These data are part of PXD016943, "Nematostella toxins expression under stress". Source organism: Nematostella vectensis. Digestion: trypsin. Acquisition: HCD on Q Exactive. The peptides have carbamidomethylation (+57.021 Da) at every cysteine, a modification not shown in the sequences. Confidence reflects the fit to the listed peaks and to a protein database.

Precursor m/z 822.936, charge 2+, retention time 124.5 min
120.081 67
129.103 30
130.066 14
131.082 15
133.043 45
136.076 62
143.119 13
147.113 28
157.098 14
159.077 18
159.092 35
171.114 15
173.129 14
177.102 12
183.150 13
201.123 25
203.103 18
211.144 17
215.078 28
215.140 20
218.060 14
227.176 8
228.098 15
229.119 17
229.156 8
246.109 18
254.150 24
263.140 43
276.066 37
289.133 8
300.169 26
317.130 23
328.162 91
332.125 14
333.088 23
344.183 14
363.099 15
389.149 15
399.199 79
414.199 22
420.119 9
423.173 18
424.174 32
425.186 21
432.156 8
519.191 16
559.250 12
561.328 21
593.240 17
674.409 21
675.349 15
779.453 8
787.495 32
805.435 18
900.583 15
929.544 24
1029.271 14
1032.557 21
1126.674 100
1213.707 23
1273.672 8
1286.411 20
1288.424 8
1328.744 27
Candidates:
1. VGCDSPEILIDSLVK (99%)
Modifications: only the fixed ones; Elemental formula: C71H121N17O25S; Monoisotopic mass: 1643.8440 Da; Explained intensity: 30%; Backbone bonds with an ion: 9 of 14; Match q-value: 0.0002; Protein's organism: Nematostella vectensis; Neutral mass: 1643.857 Da
Labelled peaks:
120.081 67 unknown
129.103 30 a2
130.066 14 unknown
131.082 15 unknown
133.043 45 Imm-C(cam)
136.076 62 unknown
143.119 13 unknown
147.113 28 y1
157.098 14 b2
159.077 18 unknown
159.092 35 unknown
171.114 15 unknown
173.129 14 unknown
177.102 12 unknown
183.150 13 unknown
201.123 25 unknown
203.103 18 unknown
211.144 17 unknown
215.078 28 unknown
215.140 20 unknown
218.060 14 unknown
227.176 8 unknown
228.098 15 unknown
229.119 17 unknown
229.156 8 y2-NH3
246.109 18 unknown
254.150 24 unknown
263.140 43 unknown
276.066 37 unknown
289.133 8 a3
300.169 26 unknown
317.130 23 b3
328.162 91 unknown
332.125 14 unknown
333.088 23 int. GCD
344.183 14 unknown
363.099 15 int. CDS
389.149 15 unknown
399.199 79 unknown
414.199 22 unknown
420.119 9 int. GCDS
423.173 18 unknown
424.174 32 unknown
425.186 21 unknown
432.156 8 b4
519.191 16 b5
559.250 12 unknown
561.328 21 y5
593.240 17 unknown
674.409 21 y6
675.349 15 unknown
779.453 8 unknown
787.495 32 y7
805.435 18 unknown
900.583 15 y8
929.544 24 unknown
1029.271 14 unknown
1032.557 21 unknown
1126.674 100 y10
1213.707 23 y11
1273.672 8 unknown
1286.411 20 unknown
1288.424 8 unknown
1328.744 27 y12